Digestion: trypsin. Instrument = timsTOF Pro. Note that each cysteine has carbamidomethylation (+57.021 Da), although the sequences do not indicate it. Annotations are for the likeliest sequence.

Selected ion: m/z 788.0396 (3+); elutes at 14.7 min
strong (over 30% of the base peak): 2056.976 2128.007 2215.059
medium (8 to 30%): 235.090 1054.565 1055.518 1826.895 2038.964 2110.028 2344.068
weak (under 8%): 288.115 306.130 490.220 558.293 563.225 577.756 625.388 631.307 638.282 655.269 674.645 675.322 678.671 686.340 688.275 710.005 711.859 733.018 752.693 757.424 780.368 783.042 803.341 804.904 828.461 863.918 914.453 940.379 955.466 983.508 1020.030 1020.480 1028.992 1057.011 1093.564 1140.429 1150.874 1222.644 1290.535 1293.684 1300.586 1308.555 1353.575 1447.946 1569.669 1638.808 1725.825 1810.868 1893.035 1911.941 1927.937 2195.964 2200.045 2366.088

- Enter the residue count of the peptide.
  The peptide has 24 residues.

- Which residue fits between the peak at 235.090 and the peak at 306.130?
  Measured gap 71.040 versus residue mass 71.037: a match to alanine (A).

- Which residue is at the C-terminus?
  It is glutamate (E).

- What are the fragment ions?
  235.09 (y2 +SE), 306.13 (y3 +A), 940.38 (y9), 1308.56 (y13), 757.42 (b8), 983.51 (b10 +PE), 1054.57 (b11 +A), 1222.64 (b13 +PA), 1293.68 (b14 +A), 711.86 (b15 2+ +E), 1638.81 (b17 +SE), 1725.83 (b18 +S), 1826.90 (b19 +T), 1927.94 (b20 +T), 2056.98 (b21 +E), 1028.99 (b21 2+), 2128.01 (b22 +A), 2215.06 (b23 +S), 288.12 (y3-H2O), 1290.54 (y13-H2O), 955.47 (b20-H2O 2+), 2038.96 (b21-H2O), 1020.48 (b21-NH3 2+), 2110.03 (b22-H2O), 1055.52 (b22-H2O 2+)

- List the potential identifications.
  AKKAEGTAPEAPAAESESTTEASE 0.99